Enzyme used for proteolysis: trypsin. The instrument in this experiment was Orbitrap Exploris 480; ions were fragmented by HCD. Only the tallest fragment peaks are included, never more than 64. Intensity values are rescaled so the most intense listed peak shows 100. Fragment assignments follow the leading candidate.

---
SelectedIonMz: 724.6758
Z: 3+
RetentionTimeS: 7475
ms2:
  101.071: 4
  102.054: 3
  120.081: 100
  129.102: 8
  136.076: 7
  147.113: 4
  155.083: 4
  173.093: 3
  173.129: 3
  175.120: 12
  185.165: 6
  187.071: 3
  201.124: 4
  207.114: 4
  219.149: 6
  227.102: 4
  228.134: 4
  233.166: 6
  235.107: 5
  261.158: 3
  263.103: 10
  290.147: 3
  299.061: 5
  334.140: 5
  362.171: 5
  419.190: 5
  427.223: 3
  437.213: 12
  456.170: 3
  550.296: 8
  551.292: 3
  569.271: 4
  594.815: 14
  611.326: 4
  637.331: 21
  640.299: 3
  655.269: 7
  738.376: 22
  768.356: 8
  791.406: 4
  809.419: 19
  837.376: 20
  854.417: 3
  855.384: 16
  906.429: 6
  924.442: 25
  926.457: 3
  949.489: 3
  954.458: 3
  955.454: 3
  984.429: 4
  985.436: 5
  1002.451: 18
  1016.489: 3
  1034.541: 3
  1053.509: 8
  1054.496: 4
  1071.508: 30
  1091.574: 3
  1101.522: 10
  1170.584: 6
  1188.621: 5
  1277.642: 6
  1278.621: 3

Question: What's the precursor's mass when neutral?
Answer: Neutral mass: 2171.006 Da; formula: (m/z − 1.00728) × 3.

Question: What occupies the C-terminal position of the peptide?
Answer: Arginine (R)

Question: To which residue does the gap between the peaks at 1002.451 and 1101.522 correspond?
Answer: Spacing 99.071 -> valine (V), residue mass 99.068.

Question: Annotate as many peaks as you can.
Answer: [(175.120, "y1"), (290.147, "y2"), (437.213, "y3"), (550.296, "y4"), (637.331, "y5"), (738.376, "y6"), (809.419, "y7"), (924.442, "y8"), (1071.508, "y9"), (1170.584, "y10"), (640.299, "b6"), (768.356, "b7"), (855.384, "b8"), (1002.451, "b9"), (1101.522, "b10"), (791.406, "y7-H2O"), (906.429, "y8-H2O"), (1053.509, "y9-H2O"), (1054.496, "y9-NH3"), (837.376, "b8-H2O"), (984.429, "b9-H2O"), (985.436, "b9-NH3"), (155.083, "internal AT-H2O"), (173.093, "internal AT"), (173.129, "internal SL-CO"), (187.071, "internal DA"), (201.124, "internal SL"), (207.114, "internal SF-CO"), (233.166, "internal LF-CO"), (235.107, "internal SF"), (261.158, "internal LF"), (263.103, "internal FD"), (334.140, "internal FDA"), (362.171, "internal VFD"), (456.170, "internal PNED"), (655.269, "internal PNEDAQ"), (101.071, "Imm-Q"), (102.054, "Imm-E"), (120.081, "Imm-F")]

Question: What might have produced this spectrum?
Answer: LPNEDAQSFVFDATSLFDR
Confidence: 99%

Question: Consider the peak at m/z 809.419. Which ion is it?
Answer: Identity of m/z 809.419: y7 - the last 7 residues (ATSLFDR), charge 1+.